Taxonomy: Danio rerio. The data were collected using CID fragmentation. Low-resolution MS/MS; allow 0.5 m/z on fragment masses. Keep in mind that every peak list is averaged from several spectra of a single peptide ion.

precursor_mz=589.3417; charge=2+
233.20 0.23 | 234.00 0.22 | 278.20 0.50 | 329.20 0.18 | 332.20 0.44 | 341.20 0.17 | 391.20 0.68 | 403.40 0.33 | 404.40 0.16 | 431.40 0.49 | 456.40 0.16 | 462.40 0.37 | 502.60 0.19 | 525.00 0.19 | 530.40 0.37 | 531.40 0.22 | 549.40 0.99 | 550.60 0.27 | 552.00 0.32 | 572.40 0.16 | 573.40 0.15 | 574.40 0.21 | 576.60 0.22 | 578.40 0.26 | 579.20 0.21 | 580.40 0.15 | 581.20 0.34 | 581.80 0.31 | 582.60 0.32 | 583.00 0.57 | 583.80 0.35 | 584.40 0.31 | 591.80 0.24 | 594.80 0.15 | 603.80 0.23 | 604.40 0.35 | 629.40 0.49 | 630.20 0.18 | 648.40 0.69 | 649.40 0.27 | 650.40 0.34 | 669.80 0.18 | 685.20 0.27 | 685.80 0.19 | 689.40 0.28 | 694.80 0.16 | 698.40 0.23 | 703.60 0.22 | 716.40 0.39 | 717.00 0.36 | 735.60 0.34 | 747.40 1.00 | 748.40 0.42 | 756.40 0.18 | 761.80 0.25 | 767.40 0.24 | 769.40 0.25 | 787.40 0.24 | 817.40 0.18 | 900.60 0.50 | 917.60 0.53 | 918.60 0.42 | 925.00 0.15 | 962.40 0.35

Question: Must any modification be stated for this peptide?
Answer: No, nothing to report.

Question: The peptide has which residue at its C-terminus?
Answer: Arginine, R.

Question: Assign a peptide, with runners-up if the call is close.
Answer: FLAVVVSALCR - 99%

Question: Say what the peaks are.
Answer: 233.20 [a2], 278.20 [y2], 332.20 [b3], 391.20 [y3], 431.40 [b4], 462.40 [y4], 530.40 [b5], 549.40 [y5], 550.60 [y5 13C], 629.40 [b6], 648.40 [y6], 649.40 [y6 13C], 698.40 [b7-H2O], 716.40 [b7], 747.40 [y7], 748.40 [y7 13C], 787.40 [b8], 900.60 [b9], 917.60 [y9]

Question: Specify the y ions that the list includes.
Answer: y2, y3, y4, y5, y6, y7 and y9.

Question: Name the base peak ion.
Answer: The m/z 747.40 peak is y7, meaning the last 7 residues (VVSALCR), charge 1+.